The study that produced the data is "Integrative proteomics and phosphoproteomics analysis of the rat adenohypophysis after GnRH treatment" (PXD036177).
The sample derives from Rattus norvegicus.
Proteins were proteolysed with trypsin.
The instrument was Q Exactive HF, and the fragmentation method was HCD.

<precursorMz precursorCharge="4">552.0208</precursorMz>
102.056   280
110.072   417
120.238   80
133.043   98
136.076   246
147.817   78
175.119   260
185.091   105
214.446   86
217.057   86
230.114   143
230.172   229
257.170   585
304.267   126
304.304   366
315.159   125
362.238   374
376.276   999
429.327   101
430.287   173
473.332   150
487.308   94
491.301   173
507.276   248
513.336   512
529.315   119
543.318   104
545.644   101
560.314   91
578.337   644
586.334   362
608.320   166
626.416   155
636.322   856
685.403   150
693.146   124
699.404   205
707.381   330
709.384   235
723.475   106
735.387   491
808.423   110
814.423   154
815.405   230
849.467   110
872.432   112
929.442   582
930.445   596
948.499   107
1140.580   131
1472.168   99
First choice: (tmt)-YNEVLTQC(cam)C(cam)TESDK(tmt)
P(correct): 99%
Close rivals: none
Formula: C86[13C]8H151N21[15N]2O33S2
Calculated mass: 2204.0495 Da
Error: +2.1 ppm
Share of listed intensity explained: 39%
Cleavages seen: 8 of 13
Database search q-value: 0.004
From protein: Albumin (Alb, P02770)
Location: 185-198
Taxon: Rattus norvegicus
Neutral mass: 2204.054 Da
Order not fixed by the main ion series: Y1-N2, L5-C9
Marked peaks: Imm-E = 102.056; Imm-C(cam) = 133.043; Imm-Y = 136.076; whole tag = 230.172; y1 = 376.276; y2 = 491.301; b2 = 507.276; y3-H2O = 560.314; y3 = 578.337; a3 = 608.320; b3 = 636.322; y4 = 707.381; b4 = 735.387; y5 = 808.423